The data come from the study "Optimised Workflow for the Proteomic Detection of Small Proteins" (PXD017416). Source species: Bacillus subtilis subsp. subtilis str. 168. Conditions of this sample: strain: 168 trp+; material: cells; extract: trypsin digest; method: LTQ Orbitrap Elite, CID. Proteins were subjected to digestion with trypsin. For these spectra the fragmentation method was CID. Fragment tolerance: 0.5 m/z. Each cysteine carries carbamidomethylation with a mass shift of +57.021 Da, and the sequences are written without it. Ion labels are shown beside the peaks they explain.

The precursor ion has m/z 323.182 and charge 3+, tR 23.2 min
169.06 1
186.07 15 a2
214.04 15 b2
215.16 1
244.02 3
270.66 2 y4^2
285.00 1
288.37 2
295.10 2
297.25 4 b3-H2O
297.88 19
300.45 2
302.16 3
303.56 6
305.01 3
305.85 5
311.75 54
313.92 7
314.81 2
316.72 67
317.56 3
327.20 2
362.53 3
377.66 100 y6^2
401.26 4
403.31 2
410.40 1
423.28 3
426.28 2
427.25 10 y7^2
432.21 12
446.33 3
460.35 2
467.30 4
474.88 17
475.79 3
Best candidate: NVTIHVER, 98%
PTMs: none; Molecular formula: C41H70N14O13; Calculated monoisotopic mass: 966.5247 Da; Matched intensity: 38%; Bond coverage: 3 of 7; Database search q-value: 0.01; Species: Bacillus subtilis; Observed mass: 966.524 Da; Order not fixed by the main ion series: T3-I4, H5-R8